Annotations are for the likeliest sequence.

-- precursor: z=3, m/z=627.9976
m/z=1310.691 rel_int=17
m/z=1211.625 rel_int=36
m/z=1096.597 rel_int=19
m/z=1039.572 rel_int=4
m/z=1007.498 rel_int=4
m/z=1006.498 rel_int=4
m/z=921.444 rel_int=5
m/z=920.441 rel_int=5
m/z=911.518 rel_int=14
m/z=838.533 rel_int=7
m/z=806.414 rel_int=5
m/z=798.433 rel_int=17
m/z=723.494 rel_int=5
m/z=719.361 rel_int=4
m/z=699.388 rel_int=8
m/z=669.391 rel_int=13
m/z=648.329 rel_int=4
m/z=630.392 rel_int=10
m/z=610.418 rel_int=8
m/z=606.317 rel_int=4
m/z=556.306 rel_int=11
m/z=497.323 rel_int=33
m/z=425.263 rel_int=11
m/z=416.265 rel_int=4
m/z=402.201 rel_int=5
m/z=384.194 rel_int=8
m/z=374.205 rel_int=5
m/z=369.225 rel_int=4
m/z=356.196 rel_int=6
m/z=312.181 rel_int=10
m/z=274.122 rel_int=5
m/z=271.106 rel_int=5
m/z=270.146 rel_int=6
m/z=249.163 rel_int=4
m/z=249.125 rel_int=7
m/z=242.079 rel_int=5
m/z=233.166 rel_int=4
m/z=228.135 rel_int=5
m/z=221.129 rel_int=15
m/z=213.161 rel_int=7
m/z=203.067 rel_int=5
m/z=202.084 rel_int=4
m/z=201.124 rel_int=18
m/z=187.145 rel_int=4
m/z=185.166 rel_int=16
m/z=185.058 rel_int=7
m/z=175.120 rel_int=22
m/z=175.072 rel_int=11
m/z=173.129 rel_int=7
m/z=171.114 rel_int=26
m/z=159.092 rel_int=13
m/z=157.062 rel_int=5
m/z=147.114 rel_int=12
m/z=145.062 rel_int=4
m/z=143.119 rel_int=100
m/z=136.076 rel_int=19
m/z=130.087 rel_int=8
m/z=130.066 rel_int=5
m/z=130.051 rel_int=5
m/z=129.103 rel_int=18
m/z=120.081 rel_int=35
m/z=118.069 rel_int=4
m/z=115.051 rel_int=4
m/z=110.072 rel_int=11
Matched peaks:
| m/z | ion |
|---|---|
| 175.12 | y1 |
| 312.18 | y2 |
| 425.26 | y3 |
| 556.31 | y4 |
| 669.39 | y5 |
| 798.43 | y6 |
| 911.52 | y7 |
| 1039.57 | y8 |
| 1096.60 | y9 |
| 1211.63 | y10 |
| 606.32 | y10^2 |
| 1310.69 | y11 |
| 171.11 | b2 |
| 228.14 | b3 |
| 270.15 | y4-17^2 |
| 143.12 | a2 |
| 115.05 | int GG |
| 145.06 | int GS |
| 157.06 | int SS-18 |
| 173.13 | int SL-28 |
| 175.07 | int SS |
| 185.17 | int LV-28 |
| 201.12 | int SL |
| 202.08 | int GGS |
| 213.16 | int LV |
| 110.07 | imm(H) |
Hits:
- AVGGSSLVDGQLELMLHR: 99%
PTMs: none | Molecular formula: C80H136N24O26S | Calculated monoisotopic mass: 1880.9778 Da | Mass error: -3.6 ppm | Matched intensity: 56% | Bonds covered: 13 of 17 | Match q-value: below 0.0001 | Precursor neutral mass: 1880.971 Da | Residues the ladder does not order: A1-V2, G4-L7

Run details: Enzyme used for proteolysis: trypsin. For these spectra the fragmentation method was HCD.